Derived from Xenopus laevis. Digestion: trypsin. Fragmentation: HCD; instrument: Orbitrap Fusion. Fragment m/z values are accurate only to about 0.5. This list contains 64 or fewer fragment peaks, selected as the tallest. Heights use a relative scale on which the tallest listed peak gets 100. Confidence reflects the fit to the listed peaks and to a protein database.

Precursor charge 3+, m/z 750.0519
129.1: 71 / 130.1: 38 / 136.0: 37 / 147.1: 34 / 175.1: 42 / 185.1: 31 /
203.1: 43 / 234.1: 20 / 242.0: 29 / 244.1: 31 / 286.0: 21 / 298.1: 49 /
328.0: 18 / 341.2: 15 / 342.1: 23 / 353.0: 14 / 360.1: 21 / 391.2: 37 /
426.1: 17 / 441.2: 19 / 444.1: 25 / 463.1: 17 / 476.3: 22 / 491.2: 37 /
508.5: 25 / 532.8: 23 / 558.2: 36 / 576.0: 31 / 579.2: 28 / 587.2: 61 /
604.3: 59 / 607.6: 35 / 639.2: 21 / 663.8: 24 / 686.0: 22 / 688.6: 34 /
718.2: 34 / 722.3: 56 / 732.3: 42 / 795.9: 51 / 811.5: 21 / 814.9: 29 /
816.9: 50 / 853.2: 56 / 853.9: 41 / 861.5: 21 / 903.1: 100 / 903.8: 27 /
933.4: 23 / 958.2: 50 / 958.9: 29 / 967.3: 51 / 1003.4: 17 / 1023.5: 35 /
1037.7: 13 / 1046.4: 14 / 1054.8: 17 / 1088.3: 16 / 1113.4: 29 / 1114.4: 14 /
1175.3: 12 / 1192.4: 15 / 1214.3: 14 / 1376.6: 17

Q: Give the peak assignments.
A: 147.1 [y1], 933.4 [y9], 1046.4 [y10], 1376.6 [y13], 688.6 [y13^2], 795.9 [y15^2], 853.2 [y16^2], 903.1 [y17^2], 967.3 [y18^2], 1023.5 [y19^2], 203.1 [b2], 444.1 [b4], 958.9 [b18^2], 129.1 [y1-H2O], 185.1 [b2-H2O], 298.1 [b3-H2O], 426.1 [b4-H2O], 175.1 [a2]

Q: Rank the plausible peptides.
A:
#1 TTLQVDTLNSELAAERSSGQK | confident, 99%

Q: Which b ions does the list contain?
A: b2, b4 and b18.